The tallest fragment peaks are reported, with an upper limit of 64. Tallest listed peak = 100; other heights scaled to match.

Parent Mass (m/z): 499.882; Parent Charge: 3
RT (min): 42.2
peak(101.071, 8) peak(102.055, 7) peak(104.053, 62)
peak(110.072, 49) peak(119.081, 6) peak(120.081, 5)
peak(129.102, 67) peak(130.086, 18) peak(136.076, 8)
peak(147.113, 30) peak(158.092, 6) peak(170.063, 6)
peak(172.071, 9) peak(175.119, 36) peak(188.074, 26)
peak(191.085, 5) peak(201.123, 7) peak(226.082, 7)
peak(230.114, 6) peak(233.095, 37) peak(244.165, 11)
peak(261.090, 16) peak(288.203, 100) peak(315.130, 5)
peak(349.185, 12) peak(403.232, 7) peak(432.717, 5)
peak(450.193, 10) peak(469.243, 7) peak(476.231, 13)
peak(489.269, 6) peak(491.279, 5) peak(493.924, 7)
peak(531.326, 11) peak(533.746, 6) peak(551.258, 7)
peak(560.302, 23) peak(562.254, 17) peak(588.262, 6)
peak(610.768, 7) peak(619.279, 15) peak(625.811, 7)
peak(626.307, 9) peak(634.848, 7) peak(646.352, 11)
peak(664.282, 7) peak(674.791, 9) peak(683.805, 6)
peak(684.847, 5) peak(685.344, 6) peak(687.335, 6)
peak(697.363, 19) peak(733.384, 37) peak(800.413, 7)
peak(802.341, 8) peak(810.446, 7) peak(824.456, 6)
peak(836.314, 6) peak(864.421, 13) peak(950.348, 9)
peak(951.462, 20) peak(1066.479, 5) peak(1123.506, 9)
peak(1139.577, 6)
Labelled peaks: E immonium = 102.055, M immonium = 104.053, y1-NH3 = 158.092, int. NG = 172.071, y1 = 175.119, a2 = 233.095, b2 = 261.090, y2 = 288.203, y3 = 403.232, y7^2 = 432.717, y8^2 = 476.231, y4 = 531.326, y9^2 = 533.746, y10^2 = 562.254, y11-NH3^2 = 610.768, y11^2 = 619.279, y5 = 646.352, y12-H2O^2 = 674.791, y12^2 = 683.805, y6 = 733.384, y7 = 864.421, y8 = 951.462, y9 = 1066.479, y10 = 1123.506
Best candidate: MENGDSMSDKDLR
Match probability: 0.99
PTMs: none
Chemical formula: C57H96N18O25S2
Theoretical neutral mass: 1496.6235 Da
Explained intensity: 50%
Cleavages seen: 12 of 12
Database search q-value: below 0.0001
Neutral mass: 1496.624 Da
Order not shown by the fragments: none

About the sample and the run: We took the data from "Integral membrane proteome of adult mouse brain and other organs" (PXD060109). The sample analysed here came from Mus musculus. Digestion enzyme: trypsin.